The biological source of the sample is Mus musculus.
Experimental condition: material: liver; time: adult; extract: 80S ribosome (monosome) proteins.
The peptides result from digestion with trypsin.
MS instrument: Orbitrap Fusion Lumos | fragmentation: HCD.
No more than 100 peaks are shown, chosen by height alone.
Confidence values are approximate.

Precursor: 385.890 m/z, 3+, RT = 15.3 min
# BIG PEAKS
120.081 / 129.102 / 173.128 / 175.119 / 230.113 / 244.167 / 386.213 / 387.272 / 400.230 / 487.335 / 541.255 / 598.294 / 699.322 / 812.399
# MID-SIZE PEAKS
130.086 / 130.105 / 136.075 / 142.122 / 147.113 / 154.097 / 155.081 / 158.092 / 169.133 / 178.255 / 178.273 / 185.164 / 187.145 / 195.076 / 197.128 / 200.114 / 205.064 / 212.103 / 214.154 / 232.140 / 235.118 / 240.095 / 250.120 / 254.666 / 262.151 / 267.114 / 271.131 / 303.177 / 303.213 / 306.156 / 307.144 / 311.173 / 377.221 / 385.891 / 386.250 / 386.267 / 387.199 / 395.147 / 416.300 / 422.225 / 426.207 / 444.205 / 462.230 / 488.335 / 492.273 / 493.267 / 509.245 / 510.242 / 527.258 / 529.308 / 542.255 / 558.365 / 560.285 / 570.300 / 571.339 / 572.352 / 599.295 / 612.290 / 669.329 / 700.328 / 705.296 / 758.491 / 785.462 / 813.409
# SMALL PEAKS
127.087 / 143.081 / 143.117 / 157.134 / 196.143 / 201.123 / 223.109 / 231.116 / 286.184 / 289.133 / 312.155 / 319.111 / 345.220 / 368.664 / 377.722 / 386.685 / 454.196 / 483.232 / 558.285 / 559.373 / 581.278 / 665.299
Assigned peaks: 158.092 [y1-NH3], 175.119 [y1], 200.114 [b1], 244.167 [y4++], 286.184 [y2-NH3], 303.213 [y2], 385.891 [parent+++], 416.300 [y3], 426.207 [b3], 487.335 [y4], 488.335 [y4 isotope], 509.245 [b4-H2O], 527.258 [b4], 558.365 [y5], 559.373 [y5 isotope], 570.300 [a5], 598.294 [b5], 599.295 [b5 isotope], 669.329 [b6]
Best candidate: (carb)-RPETAAALKR (0.75)